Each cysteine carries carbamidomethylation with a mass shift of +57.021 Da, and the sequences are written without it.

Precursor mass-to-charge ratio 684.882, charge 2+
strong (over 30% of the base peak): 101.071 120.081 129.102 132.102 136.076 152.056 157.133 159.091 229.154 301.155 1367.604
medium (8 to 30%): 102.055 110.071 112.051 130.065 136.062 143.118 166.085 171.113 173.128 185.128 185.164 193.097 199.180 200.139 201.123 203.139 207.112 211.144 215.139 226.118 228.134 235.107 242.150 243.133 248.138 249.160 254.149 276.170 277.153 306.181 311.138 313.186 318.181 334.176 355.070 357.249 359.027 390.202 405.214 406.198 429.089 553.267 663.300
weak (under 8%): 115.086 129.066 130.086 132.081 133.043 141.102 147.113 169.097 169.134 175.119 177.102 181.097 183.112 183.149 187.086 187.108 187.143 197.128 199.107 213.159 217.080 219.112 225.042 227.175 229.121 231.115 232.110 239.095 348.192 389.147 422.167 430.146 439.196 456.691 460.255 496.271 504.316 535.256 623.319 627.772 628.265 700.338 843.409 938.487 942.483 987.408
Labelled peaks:
- y1, 132.102
- y2, 229.154
- y3, 357.249
- y4, 504.316
- b2, 185.128
- b3, 313.186
- b4, 460.255
- b5, 623.319
- y2-18, 211.144
- a2, 157.133
- internal-LEF, 390.202
- internal-EFK, 405.214
- internal-YLE, 406.198
- internal-QFY, 439.196
- internal-FYLE, 553.267
- imm Q, 101.071
- imm E, 102.055
- imm F, 120.081
- imm Y, 136.076
Ranked matches: {"AIQFYLEFKPL": 0.99}
Calculated monoisotopic mass: 1367.7489 Da | Matched intensity: 36% | Neutral mass: 1367.749 Da | Termini: one end was not made by the enzyme | Residues the ladder does not order: A1-I2, L6-E7

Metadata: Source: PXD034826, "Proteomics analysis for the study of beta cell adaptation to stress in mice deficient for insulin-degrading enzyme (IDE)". Sample organism: Mus musculus. Sample conditions: strain: NOD; material: pancreatic islets. Cleaved with trypsin. MS instrument: timsTOF. The software merged each recognised isotope cluster into one peak at charge 1.